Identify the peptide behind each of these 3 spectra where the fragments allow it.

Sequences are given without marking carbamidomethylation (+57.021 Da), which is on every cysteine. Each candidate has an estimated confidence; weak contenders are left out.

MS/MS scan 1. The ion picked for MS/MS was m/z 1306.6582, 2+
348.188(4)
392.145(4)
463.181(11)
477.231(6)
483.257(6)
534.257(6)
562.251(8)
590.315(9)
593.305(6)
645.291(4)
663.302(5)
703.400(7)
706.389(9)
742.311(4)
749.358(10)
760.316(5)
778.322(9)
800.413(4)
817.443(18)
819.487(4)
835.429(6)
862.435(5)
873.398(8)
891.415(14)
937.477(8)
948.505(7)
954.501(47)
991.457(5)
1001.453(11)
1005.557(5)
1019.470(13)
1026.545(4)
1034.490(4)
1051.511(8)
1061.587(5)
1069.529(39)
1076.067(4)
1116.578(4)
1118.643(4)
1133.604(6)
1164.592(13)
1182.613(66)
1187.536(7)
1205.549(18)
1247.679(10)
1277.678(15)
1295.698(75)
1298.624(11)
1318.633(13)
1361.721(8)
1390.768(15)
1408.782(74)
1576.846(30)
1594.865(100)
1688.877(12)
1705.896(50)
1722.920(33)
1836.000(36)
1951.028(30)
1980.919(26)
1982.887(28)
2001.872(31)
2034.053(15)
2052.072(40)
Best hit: AFENVTDLQWLILDHNLLENSK
Certainty: fairly high, 90%
Modifications: none
Formula: C118H182N30O37
Monoisotopic mass: 2611.3282 Da
Share of listed intensity explained: 71%
Annotated peaks: 348.188: y3, 477.231: y4, 590.315: y5, 703.400: y6, 817.443: y7, 954.501: y8, 1069.529: y9, 1182.613: y10, 1295.698: y11, 1408.782: y12, 1594.865: y13, 1722.920: y14, 1836.000: y15, 1951.028: y16, 2052.072: y17, 1026.545: y17++, 800.413: y7-NH3, 937.477: y8-NH3, 1051.511: y9-H2O, 1164.592: y10-H2O, 1277.678: y11-H2O, 1390.768: y12-H2O, 1576.846: y13-H2O, 1705.896: y14-NH3, 2034.053: y17-H2O, 645.291: b6-NH3, 760.316: b7-NH3, 873.398: b8-NH3, 1001.453: b9-NH3, 1187.536: b10-NH3

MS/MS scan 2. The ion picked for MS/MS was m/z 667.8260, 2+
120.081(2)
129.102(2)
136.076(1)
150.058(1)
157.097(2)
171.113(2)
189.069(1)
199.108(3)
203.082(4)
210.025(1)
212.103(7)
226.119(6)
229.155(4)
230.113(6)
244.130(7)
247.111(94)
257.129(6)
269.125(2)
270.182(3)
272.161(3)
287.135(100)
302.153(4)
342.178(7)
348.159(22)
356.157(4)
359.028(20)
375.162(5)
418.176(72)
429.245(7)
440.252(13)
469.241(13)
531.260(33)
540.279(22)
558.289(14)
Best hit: no peptide assigned

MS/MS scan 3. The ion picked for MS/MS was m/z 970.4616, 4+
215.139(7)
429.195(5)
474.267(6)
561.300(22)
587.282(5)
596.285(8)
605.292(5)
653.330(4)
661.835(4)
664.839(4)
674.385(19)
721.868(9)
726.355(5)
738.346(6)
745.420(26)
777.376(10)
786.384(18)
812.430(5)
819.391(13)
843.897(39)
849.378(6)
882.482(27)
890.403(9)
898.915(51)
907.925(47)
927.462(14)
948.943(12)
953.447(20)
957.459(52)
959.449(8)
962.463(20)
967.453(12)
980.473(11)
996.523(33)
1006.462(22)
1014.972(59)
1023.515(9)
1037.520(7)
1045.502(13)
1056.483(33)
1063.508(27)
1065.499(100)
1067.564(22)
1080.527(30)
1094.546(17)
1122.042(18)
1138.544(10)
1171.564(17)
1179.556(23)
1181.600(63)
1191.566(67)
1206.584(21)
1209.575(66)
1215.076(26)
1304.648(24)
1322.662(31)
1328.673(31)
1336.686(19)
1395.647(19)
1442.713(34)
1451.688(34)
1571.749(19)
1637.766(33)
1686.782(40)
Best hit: unknown

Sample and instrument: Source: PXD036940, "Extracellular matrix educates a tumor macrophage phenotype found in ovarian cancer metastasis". Species: Homo sapiens. Sample conditions: clinical group: ovarian cancer metastasis; extract: ECM enrichment, urea solubilization, trypsin digest. Proteolytic enzyme: trypsin. Instrument for these spectra: Q Exactive.